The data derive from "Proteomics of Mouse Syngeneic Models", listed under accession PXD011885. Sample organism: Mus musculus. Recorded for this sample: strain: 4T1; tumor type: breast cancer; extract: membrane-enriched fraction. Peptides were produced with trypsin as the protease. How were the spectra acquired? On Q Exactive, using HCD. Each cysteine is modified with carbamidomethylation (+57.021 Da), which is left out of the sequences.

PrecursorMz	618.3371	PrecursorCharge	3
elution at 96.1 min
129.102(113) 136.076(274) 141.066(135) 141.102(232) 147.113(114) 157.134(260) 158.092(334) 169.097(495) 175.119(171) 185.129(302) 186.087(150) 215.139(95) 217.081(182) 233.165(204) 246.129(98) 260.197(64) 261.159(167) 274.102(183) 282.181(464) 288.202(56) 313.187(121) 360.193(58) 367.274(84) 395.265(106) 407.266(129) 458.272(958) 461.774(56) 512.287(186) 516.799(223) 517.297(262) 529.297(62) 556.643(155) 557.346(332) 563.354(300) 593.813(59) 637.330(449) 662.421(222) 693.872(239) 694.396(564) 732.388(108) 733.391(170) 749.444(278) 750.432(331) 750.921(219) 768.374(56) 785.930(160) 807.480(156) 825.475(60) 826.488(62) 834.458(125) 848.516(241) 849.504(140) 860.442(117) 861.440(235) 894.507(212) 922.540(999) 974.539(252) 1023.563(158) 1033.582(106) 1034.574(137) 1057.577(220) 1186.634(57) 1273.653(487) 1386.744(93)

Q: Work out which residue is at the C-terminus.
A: Arginine, R.

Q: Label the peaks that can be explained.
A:
y1 +R: 175.119
y4 +PSV: 458.272
y5 +V: 557.346
y6 +H: 694.396
y7 +L: 807.480
y8 +S: 894.507
y9 +Y: 1057.577
y9++: 529.297
y10 +E: 1186.634
y10++: 593.813
y11 +S: 1273.653
y11++: 637.330
y12 +I: 1386.744
y12++: 693.872
y14++ +AL: 785.930
y15++ +P: 834.458
y15+++: 556.643
b2 +NA: 186.087
a2: 158.092
internal-PAL: 282.181
internal-PALI: 395.265
Imm-Y: 136.076

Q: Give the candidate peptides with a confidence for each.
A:
1) NAPALISEYSLHVPSVR (confidence 99%)